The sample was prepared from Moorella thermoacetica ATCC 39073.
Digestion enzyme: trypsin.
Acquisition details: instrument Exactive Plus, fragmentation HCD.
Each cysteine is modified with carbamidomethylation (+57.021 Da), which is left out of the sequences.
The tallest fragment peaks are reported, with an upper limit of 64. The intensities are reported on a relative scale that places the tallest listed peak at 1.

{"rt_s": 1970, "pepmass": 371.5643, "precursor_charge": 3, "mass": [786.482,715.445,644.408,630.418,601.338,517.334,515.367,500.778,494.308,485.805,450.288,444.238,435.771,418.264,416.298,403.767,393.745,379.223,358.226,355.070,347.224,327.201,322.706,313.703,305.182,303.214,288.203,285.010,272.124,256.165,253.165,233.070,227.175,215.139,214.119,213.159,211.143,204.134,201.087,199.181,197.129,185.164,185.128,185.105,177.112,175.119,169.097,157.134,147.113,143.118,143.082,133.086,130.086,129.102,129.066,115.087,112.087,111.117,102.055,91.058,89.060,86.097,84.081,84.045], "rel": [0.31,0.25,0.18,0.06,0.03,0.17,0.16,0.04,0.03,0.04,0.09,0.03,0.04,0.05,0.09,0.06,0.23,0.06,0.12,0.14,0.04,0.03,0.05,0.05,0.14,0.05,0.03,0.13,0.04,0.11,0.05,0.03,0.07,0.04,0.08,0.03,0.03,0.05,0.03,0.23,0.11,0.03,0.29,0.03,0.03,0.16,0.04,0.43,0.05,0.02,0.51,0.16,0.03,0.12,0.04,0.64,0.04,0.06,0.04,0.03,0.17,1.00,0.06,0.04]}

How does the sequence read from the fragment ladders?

Given a precursor m/z of 371.5643 and a charge of 3+, the neutral mass equals 1111.671 Da.

y series read C-terminus first; origin at water plus a proton (19.018):
y1 175.119: +156.101 = R
y2 303.214: +128.095 = K
y3 416.298: +113.084 = L/I
y4 515.367: +99.069 = V
y5 644.408: +129.041 = E
y6 715.445: +71.037 = A
y7 786.482: +71.037 = A
Intact peptide (MH+) less the final y ion: 326.20 = an open gap

b ladder (N-terminus first), start = proton (1.007):
b2 143.082: +142.075 = tentatively A + A
b3 214.119: +71.037 = A
b4 327.201: +113.082 = L/I

Combined: [142.075]ALAAEVLKR. These steps give only the mass of each gap. Mass does not tell L from I, so L stands for either.

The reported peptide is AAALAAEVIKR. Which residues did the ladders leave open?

- AA: calculated 142.074, observed 142.075
Whole peptide: calculated 1111.671 Da, measured 1111.671.

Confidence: firm
Peak identities: 175.119 (y1); 303.214 (y2); 416.298 (y3); 515.367 (y4); 644.408 (y5); 322.706 (y5(2+)); 715.445 (y6); 358.226 (y6(2+)); 786.482 (y7); 393.745 (y7(2+)); 450.288 (y8(2+)); 485.805 (y9(2+)); 143.082 (b2); 214.119 (b3); 327.201 (b4); 313.703 (y5-H2O(2+)); 115.087 (a2); 157.134 (internal-AL-CO); 185.128 (internal-AL); 185.164 (internal-VI-CO); 201.087 (internal-AE); 213.159 (internal-VI); 256.165 (internal-AAL); 272.124 (internal-AAE); 84.045 (Imm-E-H2O); 84.081 (Imm-K-NH3); 86.097 (Imm-L/I); 102.055 (Imm-E); 112.087 (Imm-R-NH3)
Probable co-eluting peptide: IIVITGK, charge 2, m/z 372.25; its peaks: 147.113 (y1); 204.134 (y2); 227.175 (b2); 305.182 (y3); 418.264 (y4); 517.334 (y5); 630.418 (y6)